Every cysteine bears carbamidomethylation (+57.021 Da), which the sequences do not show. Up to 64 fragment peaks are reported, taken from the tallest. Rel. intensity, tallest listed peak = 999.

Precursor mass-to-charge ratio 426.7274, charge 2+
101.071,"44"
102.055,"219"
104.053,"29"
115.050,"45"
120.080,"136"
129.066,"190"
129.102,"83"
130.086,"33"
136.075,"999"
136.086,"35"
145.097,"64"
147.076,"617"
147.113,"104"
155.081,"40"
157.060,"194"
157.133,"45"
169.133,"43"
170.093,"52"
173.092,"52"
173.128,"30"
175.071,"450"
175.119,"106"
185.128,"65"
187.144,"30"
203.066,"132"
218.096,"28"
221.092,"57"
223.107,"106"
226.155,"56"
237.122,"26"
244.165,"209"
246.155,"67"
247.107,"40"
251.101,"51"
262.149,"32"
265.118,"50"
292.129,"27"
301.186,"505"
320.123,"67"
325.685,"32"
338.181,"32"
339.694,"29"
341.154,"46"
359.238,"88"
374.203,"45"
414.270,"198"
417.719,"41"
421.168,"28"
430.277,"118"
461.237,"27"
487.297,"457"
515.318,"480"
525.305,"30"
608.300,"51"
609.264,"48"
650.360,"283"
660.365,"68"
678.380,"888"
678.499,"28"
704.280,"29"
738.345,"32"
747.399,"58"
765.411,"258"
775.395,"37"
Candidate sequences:
* SSYTIGPK (0.99)
Modifications: none | Error: +1.6 ppm | Intensity explained: 67% | Bond coverage: 7 of 7 | Measured neutral mass: 851.440 Da
Fragment annotation: 129.102 -> y1-H2O; 130.086 -> y1-NH3; 136.075 -> Imm-Y; 147.076 -> a2; 147.113 -> y1; 155.081 -> internal GP; 157.060 -> b2-H2O; 175.071 -> b2; 223.107 -> internal SY-CO; 226.155 -> y2-H2O; 237.122 -> internal YT-CO; 244.165 -> y2; 247.107 -> internal YT-H2O; 251.101 -> internal SY; 265.118 -> internal YT; 301.186 -> y3; 320.123 -> b3-H2O; 339.694 -> y6++; 374.203 -> y7-H2O++; 414.270 -> y4; 417.719 -> precursor-H2O++; 421.168 -> b4-H2O; 515.318 -> y5; 660.365 -> y6-H2O; 678.380 -> y6; 747.399 -> y7-H2O; 765.411 -> y7

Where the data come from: Sample species: Marchantia polymorpha. Sample conditions: run type: fraction series; material: thallus with rhizoids; pooled conditions: Tak-1, Tak-2, Mpfer-1, Mpmri-1; extract: strong cation exchange fractionation; fraction: SCX fraction 6. The peptides come from proteins digested with trypsin. Acquired on Q Exactive Plus with HCD.